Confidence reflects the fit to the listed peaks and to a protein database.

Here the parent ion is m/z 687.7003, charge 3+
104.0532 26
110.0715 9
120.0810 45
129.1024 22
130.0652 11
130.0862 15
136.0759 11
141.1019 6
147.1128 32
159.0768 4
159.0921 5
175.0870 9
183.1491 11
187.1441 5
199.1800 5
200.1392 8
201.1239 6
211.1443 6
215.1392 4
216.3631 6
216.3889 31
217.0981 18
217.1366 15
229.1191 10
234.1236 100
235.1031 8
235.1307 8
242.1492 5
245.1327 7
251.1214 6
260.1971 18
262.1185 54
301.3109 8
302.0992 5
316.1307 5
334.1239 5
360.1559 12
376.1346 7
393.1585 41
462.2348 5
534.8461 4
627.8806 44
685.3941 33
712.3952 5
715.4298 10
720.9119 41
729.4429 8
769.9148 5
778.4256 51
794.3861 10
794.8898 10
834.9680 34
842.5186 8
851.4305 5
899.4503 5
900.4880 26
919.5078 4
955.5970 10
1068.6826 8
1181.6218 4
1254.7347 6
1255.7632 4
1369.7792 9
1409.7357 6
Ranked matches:
1) NFMLDAN(deam)GELLIRNAQLK (prob. 0.99)
Molecular formula: C90H149N25O28S; Precursor mass error: +3.2 ppm; Matched intensity: 73%; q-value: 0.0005; Source protein: Contactin-1 (Cntn1, P12960); Protein positions: 561-578; Protein's organism: Mus musculus; Precursor neutral mass: 2060.079 Da; Residues whose order the peaks leave open: N1-F2, G8-E9, R13-Q16
Identified fragments:
104.05  Imm-M
120.08  Imm-F
129.10  y1-H2O
130.09  y1-NH3
147.11  y1
201.12  int. LD-CO
217.14  int. ML-CO
229.12  int. LD
234.12  a2
242.15  int. QL
245.13  int. ML
260.20  y2
262.12  b2
302.10  int. DAN(deam)
360.16  int. MLD
376.13  b3-NH3
393.16  b3
534.85  y9++
627.88  y11++
685.39  y12++
712.40  y13-NH3++
720.91  y13++
729.44  y6
769.91  y14-NH3++
778.43  y14++
834.97  y15++
842.52  y7
900.49  y16++
955.60  y8
1068.68  y9
1369.78  y12

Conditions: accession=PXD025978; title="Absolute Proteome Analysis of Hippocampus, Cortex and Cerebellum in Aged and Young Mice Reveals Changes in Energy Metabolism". In terms of species, the sample is from Mus musculus. Sample details: strain: C57BL/10J; extract: SDS lysate, MED FASP LysC and trypsin digest. Digestion: trypsin. How were the spectra acquired? On Q Exactive HF, using HCD.